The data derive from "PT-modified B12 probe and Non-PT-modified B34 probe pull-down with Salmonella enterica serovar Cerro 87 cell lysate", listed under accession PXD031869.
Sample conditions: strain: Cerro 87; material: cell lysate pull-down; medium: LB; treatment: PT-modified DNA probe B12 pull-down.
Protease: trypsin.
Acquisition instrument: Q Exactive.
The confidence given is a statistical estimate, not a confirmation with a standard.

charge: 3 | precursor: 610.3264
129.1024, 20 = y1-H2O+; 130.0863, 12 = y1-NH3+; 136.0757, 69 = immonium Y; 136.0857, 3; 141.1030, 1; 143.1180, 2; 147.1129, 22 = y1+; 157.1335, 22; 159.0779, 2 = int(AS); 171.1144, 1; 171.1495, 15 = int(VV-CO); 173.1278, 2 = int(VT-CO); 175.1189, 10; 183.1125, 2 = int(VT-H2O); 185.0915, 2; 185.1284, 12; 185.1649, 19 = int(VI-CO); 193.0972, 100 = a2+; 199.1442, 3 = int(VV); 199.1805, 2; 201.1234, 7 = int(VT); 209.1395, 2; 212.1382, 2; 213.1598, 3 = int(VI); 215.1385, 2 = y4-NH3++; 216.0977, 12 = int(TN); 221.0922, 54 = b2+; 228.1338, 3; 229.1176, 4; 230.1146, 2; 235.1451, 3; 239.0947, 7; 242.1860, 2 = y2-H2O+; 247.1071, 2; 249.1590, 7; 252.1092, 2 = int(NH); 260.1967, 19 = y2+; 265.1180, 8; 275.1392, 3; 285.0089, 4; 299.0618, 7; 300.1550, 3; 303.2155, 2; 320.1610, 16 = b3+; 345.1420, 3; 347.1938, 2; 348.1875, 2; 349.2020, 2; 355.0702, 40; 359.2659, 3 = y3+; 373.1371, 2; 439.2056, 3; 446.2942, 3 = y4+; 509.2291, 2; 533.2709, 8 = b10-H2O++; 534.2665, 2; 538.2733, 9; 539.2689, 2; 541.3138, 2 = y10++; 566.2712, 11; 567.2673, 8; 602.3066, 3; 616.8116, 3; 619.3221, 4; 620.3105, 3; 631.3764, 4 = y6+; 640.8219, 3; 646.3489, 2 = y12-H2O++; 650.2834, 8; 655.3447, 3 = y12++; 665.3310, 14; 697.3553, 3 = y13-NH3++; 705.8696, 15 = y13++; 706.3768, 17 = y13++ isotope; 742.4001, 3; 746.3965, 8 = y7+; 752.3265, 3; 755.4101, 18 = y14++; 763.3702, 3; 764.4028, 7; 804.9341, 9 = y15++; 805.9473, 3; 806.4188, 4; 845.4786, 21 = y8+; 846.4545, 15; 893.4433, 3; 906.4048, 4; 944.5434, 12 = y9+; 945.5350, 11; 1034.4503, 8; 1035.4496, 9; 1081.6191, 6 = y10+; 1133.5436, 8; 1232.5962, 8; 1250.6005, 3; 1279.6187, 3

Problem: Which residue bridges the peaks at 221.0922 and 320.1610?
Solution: A gap of 99.0688 fits valine (V), residue mass 99.0684.

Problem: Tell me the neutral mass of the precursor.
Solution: By the relation M = (m/z − 1.00728) × 3, M is 1827.957 Da.

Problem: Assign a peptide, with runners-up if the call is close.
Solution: GYVVTNNHVVDNASVIK
Estimated confidence: high
Alternatives: none in contention

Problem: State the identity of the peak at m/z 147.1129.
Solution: Ion: y1+. m/z: 147.1129. Corresponds to the last residue (K), charge 1+.

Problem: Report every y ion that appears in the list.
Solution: y1, y2, y3, y4, y6, y7, y8, y9, y10, y12, y13, y14 and y15.

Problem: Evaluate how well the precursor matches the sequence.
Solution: Error +5.2 ppm vs. calculated m/z 610.3232.